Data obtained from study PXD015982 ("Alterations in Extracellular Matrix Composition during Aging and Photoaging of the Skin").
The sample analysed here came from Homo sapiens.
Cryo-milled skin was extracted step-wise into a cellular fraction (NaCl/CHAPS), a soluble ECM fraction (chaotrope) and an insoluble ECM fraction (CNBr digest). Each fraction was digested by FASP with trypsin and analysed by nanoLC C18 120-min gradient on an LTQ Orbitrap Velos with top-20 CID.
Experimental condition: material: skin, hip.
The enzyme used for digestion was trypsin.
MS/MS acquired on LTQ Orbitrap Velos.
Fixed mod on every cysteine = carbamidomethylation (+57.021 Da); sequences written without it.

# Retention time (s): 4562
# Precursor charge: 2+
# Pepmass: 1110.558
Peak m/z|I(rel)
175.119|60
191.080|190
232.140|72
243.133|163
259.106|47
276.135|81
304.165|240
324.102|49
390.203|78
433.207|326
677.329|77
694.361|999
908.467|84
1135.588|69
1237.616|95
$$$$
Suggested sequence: [Carbamyl]-FLEFQYLTGGLVDPEVHGR
Posterior probability: 0.40
Runners-up: nothing close
Precursor neutral mass: 2219.101 Da
Peak labels:
m/z 175.119: y1+
m/z 191.080: b1+
m/z 232.140: y2+
m/z 243.133: int. LE
m/z 276.135: int. FQ
m/z 304.165: b2+
m/z 390.203: int. LEF
m/z 433.207: b3+
m/z 677.329: y6-NH3+
m/z 694.361: y6+
m/z 1135.588: y11+